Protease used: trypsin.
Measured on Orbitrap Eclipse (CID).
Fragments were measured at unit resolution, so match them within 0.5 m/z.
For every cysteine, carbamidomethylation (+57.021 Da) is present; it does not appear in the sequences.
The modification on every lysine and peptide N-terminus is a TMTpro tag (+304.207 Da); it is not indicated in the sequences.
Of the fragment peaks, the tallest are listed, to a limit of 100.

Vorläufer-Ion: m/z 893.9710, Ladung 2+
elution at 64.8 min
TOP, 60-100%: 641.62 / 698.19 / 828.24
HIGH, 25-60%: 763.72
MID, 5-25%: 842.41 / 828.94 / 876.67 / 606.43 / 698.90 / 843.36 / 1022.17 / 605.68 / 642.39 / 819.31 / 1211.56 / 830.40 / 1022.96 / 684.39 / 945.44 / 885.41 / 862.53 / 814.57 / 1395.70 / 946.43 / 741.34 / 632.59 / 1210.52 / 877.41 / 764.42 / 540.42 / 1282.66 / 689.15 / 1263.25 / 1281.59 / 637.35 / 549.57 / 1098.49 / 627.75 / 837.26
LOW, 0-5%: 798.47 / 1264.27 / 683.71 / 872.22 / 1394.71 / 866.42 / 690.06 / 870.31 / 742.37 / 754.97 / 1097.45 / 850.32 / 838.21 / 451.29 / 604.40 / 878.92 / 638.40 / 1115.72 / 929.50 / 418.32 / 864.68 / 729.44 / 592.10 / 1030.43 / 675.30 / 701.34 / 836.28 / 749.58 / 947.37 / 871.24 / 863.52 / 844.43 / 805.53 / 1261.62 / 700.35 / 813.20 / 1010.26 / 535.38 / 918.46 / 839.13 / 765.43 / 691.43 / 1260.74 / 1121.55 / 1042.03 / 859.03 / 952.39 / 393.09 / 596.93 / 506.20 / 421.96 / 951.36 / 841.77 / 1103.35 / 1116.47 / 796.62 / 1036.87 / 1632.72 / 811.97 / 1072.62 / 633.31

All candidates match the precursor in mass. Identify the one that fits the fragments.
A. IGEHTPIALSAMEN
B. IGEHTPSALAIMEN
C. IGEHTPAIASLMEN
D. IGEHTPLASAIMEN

Option: B; peptide: IGEHTPSALAIMEN. b and y ions matched: 11 for A, 19 for B, 15 for C and 16 for D.

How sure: 0.99
Fragment annotation: b10++ (641.62) | b11++ (698.19) | b13++ (828.24) | b12++ (763.72) | b5 (842.41) | y8-H2O (830.40) | y9 (945.44) | a5 (814.57) | b4 (741.34) | b9 (1210.52) | b10 (1281.59) | b11 (1394.71) | b4 isotope (742.37) | b8 (1097.45) | b3 (604.40) | b1 (418.32) | y3 (393.09) | y4 (506.20)